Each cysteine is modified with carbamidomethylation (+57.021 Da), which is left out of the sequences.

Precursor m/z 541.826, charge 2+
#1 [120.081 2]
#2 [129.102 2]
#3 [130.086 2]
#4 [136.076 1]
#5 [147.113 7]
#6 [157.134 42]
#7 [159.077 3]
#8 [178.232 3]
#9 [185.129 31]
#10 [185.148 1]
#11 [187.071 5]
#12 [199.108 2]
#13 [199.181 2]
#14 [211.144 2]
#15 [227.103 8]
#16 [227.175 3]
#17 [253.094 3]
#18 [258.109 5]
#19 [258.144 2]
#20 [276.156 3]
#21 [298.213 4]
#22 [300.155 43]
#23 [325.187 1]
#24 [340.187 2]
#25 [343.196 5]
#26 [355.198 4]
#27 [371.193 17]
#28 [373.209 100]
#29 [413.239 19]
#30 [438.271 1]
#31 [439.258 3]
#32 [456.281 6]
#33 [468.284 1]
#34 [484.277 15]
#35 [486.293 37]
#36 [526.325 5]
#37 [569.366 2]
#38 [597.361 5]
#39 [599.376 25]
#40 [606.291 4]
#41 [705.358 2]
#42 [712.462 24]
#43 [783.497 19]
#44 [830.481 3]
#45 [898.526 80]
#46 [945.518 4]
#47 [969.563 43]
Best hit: LADALILPEK, probability 99%
Modifications: none | Chemical formula: C50H87N11O15 | Theoretical neutral mass: 1081.6383 Da | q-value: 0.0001
Annotated peaks: y1-H2O at 129.102, y1-NH3 at 130.086, y1 at 147.113, a2 at 157.134, internal AD-CO at 159.077, b2 at 185.129, internal AD at 187.071, internal PE-CO at 199.108, internal LI-CO at 199.181, internal LP at 211.144, internal PE at 227.103, internal LI at 227.175, internal ADA at 258.109, y2-H2O at 258.144, y2 at 276.156, internal ALI at 298.213, b3 at 300.155, internal LPE at 340.187, a4 at 343.196, y3-H2O at 355.198, b4 at 371.193, y3 at 373.209, internal DALI at 413.239, a5 at 456.281, y4-H2O at 468.284, b5 at 484.277, y4 at 486.293, a6 at 569.366, b6 at 597.361, y5 at 599.376, y6 at 712.462, y7 at 783.497, y8 at 898.526, y9 at 969.563

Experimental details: Species in the dataset: Spodoptera frugiperda and Trichoplusia ni. Conditions of this sample: strain: High Five; material: cells; extract: tryptic peptides, high pH reversed-phase prefractionated; method: MaxQuant Andromeda peak list, HCD FTMS. Enzymatic digestion was performed using trypsin. The peak lists were processed by MaxQuant, which moves fragments of known charge to their 1+ m/z.